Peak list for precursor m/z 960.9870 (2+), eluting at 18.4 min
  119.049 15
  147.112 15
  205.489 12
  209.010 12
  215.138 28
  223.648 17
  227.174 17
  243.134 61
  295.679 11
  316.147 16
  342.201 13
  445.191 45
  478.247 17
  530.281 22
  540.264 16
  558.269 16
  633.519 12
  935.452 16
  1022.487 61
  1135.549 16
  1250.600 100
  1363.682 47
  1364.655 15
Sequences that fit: {"LESDIIDLSTQLDTETK": "99%"}
Calculated mass: 1919.9575 Da | Error: +1.0 ppm | Intensity explained: 81% | Bond coverage: 8 of 16 | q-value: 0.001 | Protein: Myosin-2 heavy chain (mhcA, P08799) | Protein's organism: Dictyostelium discoideum | Precursor neutral mass: 1919.959 Da | Order not fixed by the main ion series: L1-E2, S3-D4, D7-L8, T10-D13, T14-T16
Fragment assignments:
* 147.112 = y1
* 215.138 = a2
* 227.174 = int(II)
* 243.134 = b2
* 316.147 = int(SDI)
* 342.201 = int(DII)
* 445.191 = b4
* 478.247 = y4
* 530.281 = a5
* 540.264 = b5-H2O
* 558.269 = b5
* 935.452 = y8
* 1022.487 = y9
* 1250.600 = y11
* 1363.682 = y12

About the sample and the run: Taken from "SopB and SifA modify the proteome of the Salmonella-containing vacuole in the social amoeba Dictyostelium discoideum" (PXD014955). Species listed for the study: Dictyostelium discoideum and Salmonella enterica subsp. enterica serovar Typhimurium str. 14028S. Sample details: fraction: gel slice 1. Enzyme used for proteolysis: trypsin. Fragmentation by HCD; spectra measured on Q Exactive.